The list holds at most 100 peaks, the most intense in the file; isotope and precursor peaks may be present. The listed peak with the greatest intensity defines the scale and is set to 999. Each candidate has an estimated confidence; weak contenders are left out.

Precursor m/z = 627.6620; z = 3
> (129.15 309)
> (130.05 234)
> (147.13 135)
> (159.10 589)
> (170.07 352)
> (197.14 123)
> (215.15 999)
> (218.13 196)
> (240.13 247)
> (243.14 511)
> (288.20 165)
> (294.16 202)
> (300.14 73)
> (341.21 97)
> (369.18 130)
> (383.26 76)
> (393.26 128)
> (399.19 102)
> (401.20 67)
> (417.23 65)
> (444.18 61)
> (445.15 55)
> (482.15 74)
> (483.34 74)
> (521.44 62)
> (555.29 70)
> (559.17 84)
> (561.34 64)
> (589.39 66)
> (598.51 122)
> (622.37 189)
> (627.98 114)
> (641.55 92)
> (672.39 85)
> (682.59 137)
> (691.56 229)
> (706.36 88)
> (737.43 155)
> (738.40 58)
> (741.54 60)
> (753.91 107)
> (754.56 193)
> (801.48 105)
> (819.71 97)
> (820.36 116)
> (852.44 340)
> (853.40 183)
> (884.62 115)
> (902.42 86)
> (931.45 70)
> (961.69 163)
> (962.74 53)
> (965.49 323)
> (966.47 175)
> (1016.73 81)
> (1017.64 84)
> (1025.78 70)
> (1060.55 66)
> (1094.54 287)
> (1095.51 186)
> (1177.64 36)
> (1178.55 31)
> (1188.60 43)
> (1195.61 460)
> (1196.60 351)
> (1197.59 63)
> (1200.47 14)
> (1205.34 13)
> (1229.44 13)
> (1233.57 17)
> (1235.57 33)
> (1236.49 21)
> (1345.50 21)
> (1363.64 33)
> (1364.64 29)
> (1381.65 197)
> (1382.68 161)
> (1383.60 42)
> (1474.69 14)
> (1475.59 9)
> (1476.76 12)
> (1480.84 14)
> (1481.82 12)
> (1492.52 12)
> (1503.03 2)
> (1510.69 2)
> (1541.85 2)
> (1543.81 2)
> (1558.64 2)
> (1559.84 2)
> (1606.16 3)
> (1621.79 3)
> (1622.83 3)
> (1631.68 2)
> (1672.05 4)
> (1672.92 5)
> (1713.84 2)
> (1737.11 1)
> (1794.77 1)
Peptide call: LEGTVWTEIDDTKVFK (99%)
Mods: none; Molecular formula: C86H133N19O28; Calculated monoisotopic mass: 1879.9567 Da; Precursor error: +3.9 ppm; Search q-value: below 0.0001; Protein: Disheveled-associated activator of morphogenesis 1 (DAAM1, Q9Y4D1); Protein positions: 623-638; Neutral mass: 1879.964 Da
Peak assignments: [(147.13, "y1+"), (294.16, "y2+"), (393.26, "y3+"), (197.14, "y3++"), (521.44, "y4+"), (622.37, "y5+"), (737.43, "y6+"), (369.18, "y6++"), (852.44, "y7+"), (965.49, "y8+"), (483.34, "y8++"), (1094.54, "y9+"), (1195.61, "y10+"), (598.51, "y10++"), (399.19, "y10+++"), (1381.65, "y11+"), (691.56, "y11++"), (1480.84, "y12+"), (820.36, "y14++"), (884.62, "y15++"), (243.14, "b2+"), (300.14, "b3+"), (401.20, "b4+"), (129.15, "y1-H2O+"), (1177.64, "y10-H2O+"), (589.39, "y10-H2O++"), (1363.64, "y11-H2O+"), (383.26, "b4-H2O+"), (482.15, "b5-H2O+"), (215.15, "a2+"), (159.10, "imm(W)"), (738.40, "y6+ isotope"), (853.40, "y7+ isotope"), (966.47, "y8+ isotope"), (1095.51, "y9+ isotope"), (1196.60, "y10+ isotope"), (1382.68, "y11+ isotope"), (1481.82, "y12+ isotope")]

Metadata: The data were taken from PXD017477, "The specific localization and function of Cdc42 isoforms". The sample was obtained from Homo sapiens. Conditions of this sample: strain: HEK; material: cell lysate; extract: GFP-Trap immunoprecipitation, on-bead trypsin/LysC digest; time: 2 days after transfection. Digestion of the proteins employed trypsin. Acquired on Orbitrap Fusion with HCD. Fragments were measured at unit resolution, so match them within 0.5 m/z.